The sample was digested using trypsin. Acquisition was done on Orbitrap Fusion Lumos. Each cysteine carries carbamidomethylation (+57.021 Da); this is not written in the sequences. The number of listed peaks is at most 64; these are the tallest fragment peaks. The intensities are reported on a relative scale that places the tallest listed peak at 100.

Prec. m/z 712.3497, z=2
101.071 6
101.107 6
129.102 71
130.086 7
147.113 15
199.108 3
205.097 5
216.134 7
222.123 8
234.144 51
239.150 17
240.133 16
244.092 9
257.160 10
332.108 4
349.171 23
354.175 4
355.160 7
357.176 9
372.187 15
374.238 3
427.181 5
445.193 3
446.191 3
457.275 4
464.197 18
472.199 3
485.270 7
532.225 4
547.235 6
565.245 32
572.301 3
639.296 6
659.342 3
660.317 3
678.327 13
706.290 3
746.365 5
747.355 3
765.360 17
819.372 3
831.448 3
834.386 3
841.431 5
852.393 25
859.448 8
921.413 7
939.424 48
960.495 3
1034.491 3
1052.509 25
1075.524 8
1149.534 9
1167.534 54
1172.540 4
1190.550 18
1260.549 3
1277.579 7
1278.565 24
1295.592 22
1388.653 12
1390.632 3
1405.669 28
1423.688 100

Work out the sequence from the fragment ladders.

At charge 2+, a precursor m/z of 712.3497 gives a neutral mass of 1422.685 Da.

y series from the C-terminal end, starting value H2O + H+ (19.018):
y1 147.113: +128.095 = K
y2 234.144: +87.031 = S
y3 349.171: +115.027 = D
y4 464.197: +115.026 = D
y5 565.245: +101.048 = T
y6 678.327: +113.082 = L/I
y7 765.360: +87.033 = S
y8 852.393: +87.033 = S
y9 939.424: +87.031 = S
y10 1052.509: +113.085 = L/I
y11 1167.534: +115.025 = D
y12 1295.592: +128.058 = Q
From the last y ion to the whole peptide (MH+): 128.10 = K

b series read N-terminus first; origin at a proton (1.007):
b2 257.160: +256.153 = possibly K + Q (order not shown)
b3 372.187: +115.027 = D
b4 485.270: +113.083 = L/I
b5 572.301: +87.031 = S
b7 746.365: +174.064 = possibly S + S
b8 859.448: +113.083 = L/I
b9 960.495: +101.047 = T
b10 1075.524: +115.029 = D
b11 1190.550: +115.026 = D
b12 1277.579: +87.029 = S
What is left from the last b ion to MH+ less water: 128.10 = K

Result: KQDLSSSLTDDSK, 1422.684 Da (calculated). These steps cannot tell L from I.

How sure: 99%
Fragment matches:
ion	m/z
y1+	147.113
y2+	234.144
y3+	349.171
y4+	464.197
y5+	565.245
y6+	678.327
y7+	765.360
y8+	852.393
y9+	939.424
y10+	1052.509
y11+	1167.534
y12+	1295.592
b2+	257.160
b3+	372.187
b4+	485.270
b5+	572.301
b7+	746.365
b8+	859.448
b9+	960.495
b10+	1075.524
b11+	1190.550
b12+	1277.579
b12++	639.296
y1-H2O+	129.102
y1-NH3+	130.086
y2-H2O+	216.134
y4-H2O+	446.191
y5-H2O+	547.235
y6-H2O+	660.317
y7-H2O+	747.355
y8-H2O+	834.386
y9-H2O+	921.413
y10-H2O+	1034.491
y11-H2O+	1149.534
y12-NH3+	1278.565
b2-H2O+	239.150
b2-NH3+	240.133
b3-H2O+	354.175
b3-NH3+	355.160
b11-H2O+	1172.540
b12-NH3+	1260.549
a1+	101.107
a4+	457.275
prec+	1423.688
int QD	244.092
int TDD	332.108
int QDL	357.176
int LTDD	445.193
imm Q	101.071